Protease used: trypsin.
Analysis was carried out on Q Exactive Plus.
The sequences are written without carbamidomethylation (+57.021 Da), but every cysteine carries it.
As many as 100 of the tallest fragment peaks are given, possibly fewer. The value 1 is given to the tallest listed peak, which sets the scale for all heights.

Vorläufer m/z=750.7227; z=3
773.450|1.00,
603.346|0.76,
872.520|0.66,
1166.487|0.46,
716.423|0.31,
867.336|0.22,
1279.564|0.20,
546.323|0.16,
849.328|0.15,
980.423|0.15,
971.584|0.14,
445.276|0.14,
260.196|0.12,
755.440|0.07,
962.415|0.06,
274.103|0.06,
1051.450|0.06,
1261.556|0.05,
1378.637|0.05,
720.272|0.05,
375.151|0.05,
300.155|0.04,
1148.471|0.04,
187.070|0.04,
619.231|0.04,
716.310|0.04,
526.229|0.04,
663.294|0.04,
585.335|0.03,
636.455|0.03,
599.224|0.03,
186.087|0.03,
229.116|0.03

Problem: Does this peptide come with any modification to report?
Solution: No reportable modification.

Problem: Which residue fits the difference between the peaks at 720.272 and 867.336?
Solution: The gap amounts to 147.064; the matching residue is phenylalanine (F) at residue mass 147.068.

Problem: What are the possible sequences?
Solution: SGETEDTFIADLVVGLGTGQIK [confident, 99%]

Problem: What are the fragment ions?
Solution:
773.450  y8
603.346  y6
872.520  y9
1166.487  b11
716.423  y7
867.336  b8
1279.564  b12
546.323  y5
849.328  b8-H2O
980.423  b9
971.584  y10
445.276  y4
260.196  y2
755.440  y8-H2O
962.415  b9-H2O
274.103  b3
1051.450  b10
1261.556  b12-H2O
1378.637  b13
720.272  b7
375.151  b4
300.155  internal-IAD
1148.471  b11-H2O
187.070  internal-GE
585.335  y6-H2O
186.087  internal-GQ
229.116  internal-DL